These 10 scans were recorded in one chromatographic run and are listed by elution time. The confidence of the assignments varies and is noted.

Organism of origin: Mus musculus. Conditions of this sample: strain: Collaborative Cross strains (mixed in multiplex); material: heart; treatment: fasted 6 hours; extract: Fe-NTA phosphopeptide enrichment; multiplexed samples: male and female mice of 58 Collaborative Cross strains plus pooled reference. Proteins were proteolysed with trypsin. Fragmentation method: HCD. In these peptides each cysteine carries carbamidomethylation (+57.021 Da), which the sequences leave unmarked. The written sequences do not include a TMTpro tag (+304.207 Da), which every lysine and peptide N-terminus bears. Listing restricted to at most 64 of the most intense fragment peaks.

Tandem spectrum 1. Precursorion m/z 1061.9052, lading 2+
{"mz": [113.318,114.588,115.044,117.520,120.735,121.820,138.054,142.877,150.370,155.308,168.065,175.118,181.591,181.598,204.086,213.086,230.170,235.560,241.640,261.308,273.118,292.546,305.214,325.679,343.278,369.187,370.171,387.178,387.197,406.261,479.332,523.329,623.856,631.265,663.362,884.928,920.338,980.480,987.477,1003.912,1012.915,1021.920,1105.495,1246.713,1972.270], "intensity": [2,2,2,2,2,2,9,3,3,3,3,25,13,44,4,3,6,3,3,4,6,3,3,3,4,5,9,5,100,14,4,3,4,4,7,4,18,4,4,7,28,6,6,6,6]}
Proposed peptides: {"TQES(+79.97)EEDCEEDPDR": 0.90}
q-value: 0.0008
From protein: Presenilin-2 (Psen2, Q61144)
Annotated peaks:
- y1, 175.118
- y3, 387.197
- y5, 631.265
- y7, 920.338
- b1, 406.261
- b3, 663.362
- y2-17, 273.118
- y3-18, 369.187
- y3-17, 370.171
- b7-98, 1105.495
- precursor-98^2, 1012.915
- internal-DP, 213.086
- whole tag, 305.214

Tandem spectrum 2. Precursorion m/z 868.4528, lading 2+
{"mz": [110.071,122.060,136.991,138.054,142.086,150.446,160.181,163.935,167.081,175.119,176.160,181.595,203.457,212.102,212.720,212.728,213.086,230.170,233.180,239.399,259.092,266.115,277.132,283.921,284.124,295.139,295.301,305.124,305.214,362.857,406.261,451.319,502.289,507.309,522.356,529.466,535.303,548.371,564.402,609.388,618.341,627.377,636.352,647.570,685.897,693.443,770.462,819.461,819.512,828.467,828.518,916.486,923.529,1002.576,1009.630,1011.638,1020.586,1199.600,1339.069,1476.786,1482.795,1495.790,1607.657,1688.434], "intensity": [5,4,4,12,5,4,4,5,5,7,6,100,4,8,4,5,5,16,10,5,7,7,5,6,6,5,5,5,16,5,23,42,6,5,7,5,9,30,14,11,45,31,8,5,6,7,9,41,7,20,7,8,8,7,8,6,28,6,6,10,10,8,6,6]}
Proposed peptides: {"TET(+79.97)PTEELK": 0.99}
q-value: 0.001
From protein: Nipped-B-like protein (Nipbl, Q6KCD5)
Annotated peaks:
- y1, 451.319
- y2, 564.402
- y3, 693.443
- y5, 923.529
- y6, 1020.586
- b1, 406.261
- b2, 535.303
- y6-18, 1002.576
- y6-17^2, 502.289
- b3-98, 618.341
- a2, 507.309
- precursor-98^2, 819.461
- whole tag, 305.214

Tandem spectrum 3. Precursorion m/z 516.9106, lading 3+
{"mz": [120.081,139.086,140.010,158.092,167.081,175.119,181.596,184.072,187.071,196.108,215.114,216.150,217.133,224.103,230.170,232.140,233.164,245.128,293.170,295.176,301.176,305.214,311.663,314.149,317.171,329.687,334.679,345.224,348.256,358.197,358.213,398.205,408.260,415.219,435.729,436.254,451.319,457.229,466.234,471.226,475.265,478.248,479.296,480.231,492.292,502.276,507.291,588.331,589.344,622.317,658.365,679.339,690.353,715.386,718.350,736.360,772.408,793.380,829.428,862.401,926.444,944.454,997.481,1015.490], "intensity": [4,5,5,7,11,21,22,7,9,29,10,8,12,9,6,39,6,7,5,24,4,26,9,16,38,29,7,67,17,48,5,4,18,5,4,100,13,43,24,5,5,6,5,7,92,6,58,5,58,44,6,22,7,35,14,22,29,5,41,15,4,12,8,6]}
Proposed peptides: {"MADGGGS(+79.97)PFLGR": 0.99}
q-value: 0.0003
From protein: Vinexin (Sorbs3, Q9R1Z8)
Annotated peaks:
- y1, 175.119
- y2, 232.140
- y3, 345.224
- y4, 492.292
- y5, 589.344
- y5^2, 295.176
- b1, 436.254
- b2, 507.291
- b3, 622.317
- b4, 679.339
- b5, 736.360
- b6, 793.380
- y1-17, 158.092
- y2-17, 215.114
- y4-17, 475.265
- y6-98, 658.365
- y6-98^2, 329.687
- y7-98, 715.386
- y7-98^2, 358.197
- y8-98, 772.408
- y9-98, 829.428
- y9-98^2, 415.219
- y10-98, 944.454
- y11-98, 1015.490
- b5-18, 718.350
- b7-98, 862.401
- a1, 408.260
- a2, 479.296
- internal-AD, 187.071
- internal-PF-28, 217.133
- internal-PF, 245.128
- internal-PFL, 358.213
- imm F, 120.081
- whole tag, 305.214

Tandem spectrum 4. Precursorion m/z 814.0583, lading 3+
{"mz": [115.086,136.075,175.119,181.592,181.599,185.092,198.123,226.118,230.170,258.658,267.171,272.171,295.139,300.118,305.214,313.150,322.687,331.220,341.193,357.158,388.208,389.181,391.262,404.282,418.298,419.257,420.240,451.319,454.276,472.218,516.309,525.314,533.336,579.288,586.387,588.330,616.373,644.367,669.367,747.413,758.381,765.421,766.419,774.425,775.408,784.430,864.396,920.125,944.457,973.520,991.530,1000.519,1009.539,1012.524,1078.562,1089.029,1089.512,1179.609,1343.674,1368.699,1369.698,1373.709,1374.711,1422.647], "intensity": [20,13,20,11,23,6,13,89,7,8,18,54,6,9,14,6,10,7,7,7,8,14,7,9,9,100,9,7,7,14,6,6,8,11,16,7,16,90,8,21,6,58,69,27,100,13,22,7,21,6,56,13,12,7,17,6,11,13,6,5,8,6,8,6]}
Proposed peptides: {"NPQMPQYTSPQPGSALS(+79.97)PR": 0.99}
From protein: AT-rich interactive domain-containing protein 1A (Arid1a, A2BH40)
Annotated peaks:
- y1, 175.119
- y2, 272.171
- y8, 864.396
- y10, 1089.512
- b1, 419.257
- b2, 516.309
- b3, 644.367
- b4, 775.408
- b6, 1000.519
- y3-98, 341.193
- y4-98, 454.276
- y5-98, 525.314
- y7-98, 669.367
- y8-98, 766.419
- y10-98, 991.530
- y11-98, 1078.562
- y12-98, 1179.609
- y13-18, 1422.647
- b4-17, 758.381
- a1, 391.262
- a3, 616.373
- a4, 747.413
- internal-SP, 185.092
- internal-PQ-28, 198.123
- internal-PQ, 226.118
- internal-SPQ-18, 295.139
- internal-SPQ, 313.150
- internal-PQM, 357.158
- internal-PQY, 389.181
- imm Y, 136.075
- whole tag, 305.214

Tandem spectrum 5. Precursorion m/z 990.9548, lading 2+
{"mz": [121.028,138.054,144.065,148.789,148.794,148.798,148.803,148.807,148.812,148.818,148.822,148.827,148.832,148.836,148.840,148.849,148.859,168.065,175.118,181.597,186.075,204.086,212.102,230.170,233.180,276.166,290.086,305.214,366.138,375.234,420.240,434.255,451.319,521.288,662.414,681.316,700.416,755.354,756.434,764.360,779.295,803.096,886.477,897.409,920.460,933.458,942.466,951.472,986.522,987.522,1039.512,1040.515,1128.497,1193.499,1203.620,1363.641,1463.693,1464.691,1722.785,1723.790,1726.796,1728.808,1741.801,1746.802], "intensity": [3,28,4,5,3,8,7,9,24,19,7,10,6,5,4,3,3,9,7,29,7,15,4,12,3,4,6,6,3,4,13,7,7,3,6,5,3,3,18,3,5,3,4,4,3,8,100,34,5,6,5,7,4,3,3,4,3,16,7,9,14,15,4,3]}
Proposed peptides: {"DTCFS(+79.97)TEGPNLVTR": 0.90}
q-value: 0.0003
From protein: Albumin (Alb, P07724)
Annotated peaks:
- y1, 175.118
- y2, 276.166
- y3, 375.234
- y7, 756.434
- y9, 986.522
- b1, 420.240
- b2, 521.288
- b3, 681.316
- y13-98, 1463.693
- b5-98, 897.409
- whole tag, 305.214
- y9 13C, 987.522

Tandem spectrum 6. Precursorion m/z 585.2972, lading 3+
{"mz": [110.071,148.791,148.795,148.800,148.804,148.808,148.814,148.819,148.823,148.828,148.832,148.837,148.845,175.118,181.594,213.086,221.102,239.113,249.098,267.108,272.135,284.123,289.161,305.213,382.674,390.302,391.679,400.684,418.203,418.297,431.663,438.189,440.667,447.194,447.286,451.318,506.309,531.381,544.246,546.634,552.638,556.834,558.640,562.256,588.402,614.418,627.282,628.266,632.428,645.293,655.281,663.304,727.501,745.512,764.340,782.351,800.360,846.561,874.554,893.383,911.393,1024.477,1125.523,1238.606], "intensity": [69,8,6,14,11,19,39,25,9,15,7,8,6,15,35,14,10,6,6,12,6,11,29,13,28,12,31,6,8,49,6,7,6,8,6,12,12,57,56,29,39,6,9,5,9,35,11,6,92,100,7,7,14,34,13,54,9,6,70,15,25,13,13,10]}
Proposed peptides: {"LLTLEHTGS(+79.97)ENR": 0.90, "LLTLEHT(+79.97)GSENR": 0.05}
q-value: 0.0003
From protein: Serine/threonine-protein kinase SBK1 (Sbk1, A0A5F8MPV4)
Annotated peaks (best match):
- y1, 175.118
- y2, 289.161
- y3, 418.203
- y7^2, 440.667
- b1, 418.297
- b2, 531.381
- b3, 632.428
- b4, 745.512
- b5, 874.554
- b6^2, 506.309
- b7^2, 556.834
- y2-17, 272.135
- y5-98, 544.246
- y6-98, 645.293
- y7-98, 782.351
- y7-98^2, 391.679
- y7-18^2, 431.663
- y8-98, 911.393
- y9-98, 1024.477
- y10-98, 1125.523
- y11-98, 1238.606
- b3-18, 614.418
- b4-18, 727.501
- a1, 390.302
- a5, 846.561
- precursor-98^3, 552.638
- internal-HT-18, 221.102
- internal-HT, 239.113
- internal-EH-18, 249.098
- internal-EH, 267.108
- imm H, 110.071
- whole tag, 305.213

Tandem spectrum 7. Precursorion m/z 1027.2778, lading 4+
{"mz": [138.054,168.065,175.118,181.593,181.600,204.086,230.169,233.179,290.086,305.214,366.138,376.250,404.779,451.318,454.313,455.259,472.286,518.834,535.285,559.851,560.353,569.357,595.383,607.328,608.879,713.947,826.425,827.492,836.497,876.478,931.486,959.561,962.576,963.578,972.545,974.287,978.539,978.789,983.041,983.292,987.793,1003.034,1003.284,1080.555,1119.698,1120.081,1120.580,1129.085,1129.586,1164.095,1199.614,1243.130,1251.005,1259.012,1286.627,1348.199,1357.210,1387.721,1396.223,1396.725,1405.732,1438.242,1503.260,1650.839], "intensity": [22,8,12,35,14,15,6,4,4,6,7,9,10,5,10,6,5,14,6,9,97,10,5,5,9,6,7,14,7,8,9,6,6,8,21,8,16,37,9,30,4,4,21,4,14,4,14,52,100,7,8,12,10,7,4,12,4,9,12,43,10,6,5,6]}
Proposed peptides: {"AKVET(+79.97)PPLSAS(+79.97)PPQQRPPGPGTGDSAQTLPSLR": 0.75, "AKVET(+79.97)PPLS(+79.97)ASPPQQRPPGPGTGDSAQTLPSLR": 0.15}
From protein: TSC22 domain family protein 4 (Tsc22d4, Q9EQN3)
Annotated peaks (best match):
- y1, 175.118
- y4, 472.286
- y9, 972.545
- y17, 1650.839
- y21^2, 1080.555
- y22^2, 1129.085
- b1, 376.250
- b2^2, 404.779
- b3^2, 454.313
- b4^2, 518.834
- y4-17, 455.259
- y10-18^2, 535.285
- y22-18^2, 1120.081
- y22-17^2, 1120.580
- y28-98^2, 1396.223
- b5-98, 1119.698
- b5-98^2, 560.353
- b6-98^2, 608.879
- b8-98^2, 713.947
- b11-98^2, 876.478
- internal-PPQQR, 607.328
- whole tag, 305.214
- y22^2 13C, 1129.586

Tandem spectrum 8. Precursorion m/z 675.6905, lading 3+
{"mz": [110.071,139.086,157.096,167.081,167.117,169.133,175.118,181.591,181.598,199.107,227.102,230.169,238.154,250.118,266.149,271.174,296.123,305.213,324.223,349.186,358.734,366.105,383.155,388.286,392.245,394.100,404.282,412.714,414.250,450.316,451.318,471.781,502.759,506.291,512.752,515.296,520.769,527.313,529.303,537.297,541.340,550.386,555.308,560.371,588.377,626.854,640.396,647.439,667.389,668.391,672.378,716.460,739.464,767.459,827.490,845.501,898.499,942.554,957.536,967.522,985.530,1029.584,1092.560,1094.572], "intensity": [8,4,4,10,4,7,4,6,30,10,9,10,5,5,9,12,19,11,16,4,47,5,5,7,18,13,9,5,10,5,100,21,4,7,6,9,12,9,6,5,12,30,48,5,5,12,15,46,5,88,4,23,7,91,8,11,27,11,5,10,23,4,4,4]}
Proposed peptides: {"SYIVMSPES(+79.97)PVK": 0.99}
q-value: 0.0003
From protein: Zinc finger and BTB domain-containing protein 44 (Zbtb44, Q8R0A2)
Annotated peaks:
- y1, 451.318
- y2, 550.386
- y3, 647.439
- y3^2, 324.223
- y6^2, 520.769
- b1, 392.245
- b2, 555.308
- b3, 668.391
- b4, 767.459
- b5, 898.499
- b6, 985.530
- y4-98, 716.460
- y4-98^2, 358.734
- y5-98, 845.501
- y6-98, 942.554
- y6-98^2, 471.781
- y7-98, 1029.584
- y7-98^2, 515.296
- b2-18, 537.297
- b6-18, 967.522
- a2, 527.313
- a3, 640.396
- a4, 739.464
- a6, 957.536
- internal-PE-28, 199.107
- internal-PE, 227.102
- internal-PES(+79.97), 394.100
- whole tag, 305.213

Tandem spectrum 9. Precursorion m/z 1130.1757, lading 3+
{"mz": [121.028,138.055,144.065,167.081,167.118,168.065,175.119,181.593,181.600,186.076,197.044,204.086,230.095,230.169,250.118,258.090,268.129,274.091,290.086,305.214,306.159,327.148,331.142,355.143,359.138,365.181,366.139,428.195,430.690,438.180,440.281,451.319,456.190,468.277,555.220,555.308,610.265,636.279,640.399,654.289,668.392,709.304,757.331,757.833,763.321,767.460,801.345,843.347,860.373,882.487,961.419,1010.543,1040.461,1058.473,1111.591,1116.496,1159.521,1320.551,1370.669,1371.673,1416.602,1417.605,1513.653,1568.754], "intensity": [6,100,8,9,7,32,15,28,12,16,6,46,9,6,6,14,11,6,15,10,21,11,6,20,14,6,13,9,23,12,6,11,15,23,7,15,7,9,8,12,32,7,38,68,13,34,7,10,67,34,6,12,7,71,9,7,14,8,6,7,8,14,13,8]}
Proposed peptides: {"YSLVDQTSGDQS(+79.97)PLPPCTPTPPCAEMR": 0.95}
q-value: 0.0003
From protein: Tyrosine-protein phosphatase non-receptor type 11 (Ptpn11, P35235)
Annotated peaks:
- y1, 175.119
- y2, 306.159
- y6, 763.321
- y7, 860.373
- y7^2, 430.690
- y8, 961.419
- y9, 1058.473
- y10, 1159.521
- y12, 1416.602
- y13, 1513.653
- y13^2, 757.331
- y25^2, 1417.605
- b1, 468.277
- b2, 555.308
- b3, 668.392
- b4, 767.460
- b5, 882.487
- b6, 1010.543
- b7, 1111.591
- b10, 1370.669
- y7-17, 843.347
- y9-18, 1040.461
- a1, 440.281
- a3, 640.399
- internal-PC-28, 230.095
- internal-PC, 258.090
- internal-PPC, 355.143
- internal-PCT, 359.138
- internal-PPCT, 456.190
- internal-PPCAE, 555.220
- internal-PPCTPT, 654.289
- whole tag, 305.214
- y13^2 13C, 757.833
- b10 13C, 1371.673

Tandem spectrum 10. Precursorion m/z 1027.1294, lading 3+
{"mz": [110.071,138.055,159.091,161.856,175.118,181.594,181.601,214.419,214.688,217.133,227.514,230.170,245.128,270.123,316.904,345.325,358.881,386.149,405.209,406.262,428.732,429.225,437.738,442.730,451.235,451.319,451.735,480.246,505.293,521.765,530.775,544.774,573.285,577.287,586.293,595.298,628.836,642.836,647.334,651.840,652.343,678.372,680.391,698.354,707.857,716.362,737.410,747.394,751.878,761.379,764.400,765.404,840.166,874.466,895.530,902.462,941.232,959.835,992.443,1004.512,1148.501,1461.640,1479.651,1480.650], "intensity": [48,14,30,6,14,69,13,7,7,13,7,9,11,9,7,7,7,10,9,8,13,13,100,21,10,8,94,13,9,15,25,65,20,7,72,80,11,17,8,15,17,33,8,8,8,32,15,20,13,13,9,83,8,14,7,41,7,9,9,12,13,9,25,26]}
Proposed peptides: {"TTGNSHWTLEAPFSSS(+79.97)CANLETER": 0.50, "TTGNSHWTLEAPFSS(+79.97)SCANLETER": 0.45, "TTGNSHWTLEAPFS(+79.97)SSCANLETER": 0.05}
From protein: Rho GTPase-activating protein 31 (Arhgap31, A6X8Z5)
Annotated peaks (best match):
- y1, 175.118
- y3, 405.209
- y5, 647.334
- y6, 761.379
- y8, 992.443
- b1, 406.262
- b4, 678.372
- b5, 765.404
- b6, 902.462
- b6^2, 451.735
- b7^2, 544.774
- b8^2, 595.298
- b9^2, 651.840
- b10^2, 716.362
- b11^2, 751.878
- y10-98, 1148.501
- y13-98, 1479.651
- b5-18, 747.394
- b6-18^2, 442.730
- b8-18^2, 586.293
- b9-18^2, 642.836
- a5, 737.410
- a6, 874.466
- internal-PF-28, 217.133
- internal-PF, 245.128
- imm H, 110.071
- imm W, 159.091
- b9^2 13C, 652.343
- y13-98 13C, 1480.650